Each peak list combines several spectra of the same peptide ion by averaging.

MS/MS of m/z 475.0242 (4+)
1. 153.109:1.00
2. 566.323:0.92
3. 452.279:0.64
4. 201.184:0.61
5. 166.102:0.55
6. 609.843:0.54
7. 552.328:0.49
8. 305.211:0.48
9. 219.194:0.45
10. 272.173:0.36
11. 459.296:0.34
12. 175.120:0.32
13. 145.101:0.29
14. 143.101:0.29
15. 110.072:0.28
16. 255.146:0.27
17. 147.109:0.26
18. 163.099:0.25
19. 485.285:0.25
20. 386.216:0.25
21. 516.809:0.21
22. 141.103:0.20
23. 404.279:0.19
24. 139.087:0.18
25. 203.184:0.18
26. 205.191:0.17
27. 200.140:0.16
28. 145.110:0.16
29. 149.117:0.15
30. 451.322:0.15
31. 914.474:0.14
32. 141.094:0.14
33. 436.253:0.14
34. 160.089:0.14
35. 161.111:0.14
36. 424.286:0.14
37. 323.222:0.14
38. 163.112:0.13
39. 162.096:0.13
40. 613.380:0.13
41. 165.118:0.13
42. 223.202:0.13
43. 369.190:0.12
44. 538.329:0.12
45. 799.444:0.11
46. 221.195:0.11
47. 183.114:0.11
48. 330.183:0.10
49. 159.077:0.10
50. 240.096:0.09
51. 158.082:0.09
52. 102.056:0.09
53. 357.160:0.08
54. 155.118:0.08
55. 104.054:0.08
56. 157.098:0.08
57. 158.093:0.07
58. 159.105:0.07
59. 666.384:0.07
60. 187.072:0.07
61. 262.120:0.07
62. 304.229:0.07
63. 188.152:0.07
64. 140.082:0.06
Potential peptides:
- (itraq8)-FNIDADK(itraq8)VNPR (prob. 99%)
PTMs: an iTRAQ 8-plex tag on the N-terminus and an iTRAQ 8-plex tag on K7 | Elemental formula: C70[13C]14H137N23[15N]2O24 | Share of listed intensity explained: 40% | Protein match: Pyruvate dehydrogenase E1 component (aceE, P0AFG8) | Position in protein: 875-885 | Organism: Escherichia coli
Labelled peaks:
1. 153.109:1.00 <unknown>
2. 566.323:0.92 <b2>
3. 452.279:0.64 <b1>
4. 201.184:0.61 <unknown>
5. 166.102:0.55 <unknown>
6. 609.843:0.54 <y8(2+)>
7. 552.328:0.49 <y7(2+)>
8. 305.211:0.48 <tag ion>
9. 219.194:0.45 <unknown>
10. 272.173:0.36 <y2>
11. 459.296:0.34 <y5(2+)>
12. 175.120:0.32 <y1>
13. 145.101:0.29 <unknown>
14. 143.101:0.29 <unknown>
15. 110.072:0.28 <unknown>
16. 255.146:0.27 <y2-17>
17. 147.109:0.26 <unknown>
18. 163.099:0.25 <unknown>
19. 485.285:0.25 <y4>
20. 386.216:0.25 <y3>
21. 516.809:0.21 <y6(2+)>
22. 141.103:0.20 <unknown>
23. 404.279:0.19 <unknown>
24. 139.087:0.18 <unknown>
25. 203.184:0.18 <unknown>
26. 205.191:0.17 <unknown>
27. 200.140:0.16 <unknown>
28. 145.110:0.16 <unknown>
29. 149.117:0.15 <unknown>
30. 451.322:0.15 <unknown>
31. 914.474:0.14 <unknown>
32. 141.094:0.14 <unknown>
33. 436.253:0.14 <unknown>
34. 160.089:0.14 <unknown>
35. 161.111:0.14 <unknown>
36. 424.286:0.14 <a1>
37. 323.222:0.14 <unknown>
38. 163.112:0.13 <unknown>
39. 162.096:0.13 <unknown>
40. 613.380:0.13 <unknown>
41. 165.118:0.13 <unknown>
42. 223.202:0.13 <unknown>
43. 369.190:0.12 <y3-17>
44. 538.329:0.12 <a2>
45. 799.444:0.11 <unknown>
46. 221.195:0.11 <unknown>
47. 183.114:0.11 <unknown>
48. 330.183:0.10 <unknown>
49. 159.077:0.10 <unknown>
50. 240.096:0.09 <unknown>
51. 158.082:0.09 <unknown>
52. 102.056:0.09 <unknown>
53. 357.160:0.08 <unknown>
54. 155.118:0.08 <unknown>
55. 104.054:0.08 <unknown>
56. 157.098:0.08 <unknown>
57. 158.093:0.07 <y1-17>
58. 159.105:0.07 <unknown>
59. 666.384:0.07 <y9(2+)>
60. 187.072:0.07 <unknown>
61. 262.120:0.07 <unknown>
62. 304.229:0.07 <unknown>
63. 188.152:0.07 <unknown>
64. 140.082:0.06 <unknown>

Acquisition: The sample originates from Escherichia coli. Fragmentation mode: HCD.